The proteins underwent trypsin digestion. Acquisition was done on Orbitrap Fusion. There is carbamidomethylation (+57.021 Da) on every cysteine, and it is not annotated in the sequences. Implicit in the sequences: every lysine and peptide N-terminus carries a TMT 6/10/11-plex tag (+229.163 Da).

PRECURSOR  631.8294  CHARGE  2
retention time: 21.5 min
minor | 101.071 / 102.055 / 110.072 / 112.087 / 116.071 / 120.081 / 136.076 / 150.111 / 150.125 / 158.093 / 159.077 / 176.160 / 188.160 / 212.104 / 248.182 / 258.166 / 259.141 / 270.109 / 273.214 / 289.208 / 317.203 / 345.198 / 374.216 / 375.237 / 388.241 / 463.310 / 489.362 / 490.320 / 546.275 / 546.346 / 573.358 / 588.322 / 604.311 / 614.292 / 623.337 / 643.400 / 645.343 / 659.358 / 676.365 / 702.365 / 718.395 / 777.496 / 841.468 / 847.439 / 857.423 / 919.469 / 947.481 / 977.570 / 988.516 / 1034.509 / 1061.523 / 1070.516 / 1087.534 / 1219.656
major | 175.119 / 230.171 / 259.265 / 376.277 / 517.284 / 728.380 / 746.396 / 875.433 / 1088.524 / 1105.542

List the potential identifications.
DNSISVQDR
Confidence in the match: near certain

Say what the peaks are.
immonium Q 101.071; immonium R-NH3 112.087; y1-NH3 158.093; y1 175.119; tag ion 230.171; y4^2 259.141; a1 317.203; b1 345.198; b3 546.275; y5 604.311; b4 659.358; a5 718.395; b5-H2O 728.380; b5 746.396

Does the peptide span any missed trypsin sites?
The peptide contains none.

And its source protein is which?
DNA topoisomerase 4 subunit B (parE, Q59192), residues 69 to 77.

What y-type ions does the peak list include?
y1, y4 and y5.

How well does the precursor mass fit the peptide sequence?
The calculated m/z is 631.8305, so the error is -1.8 ppm.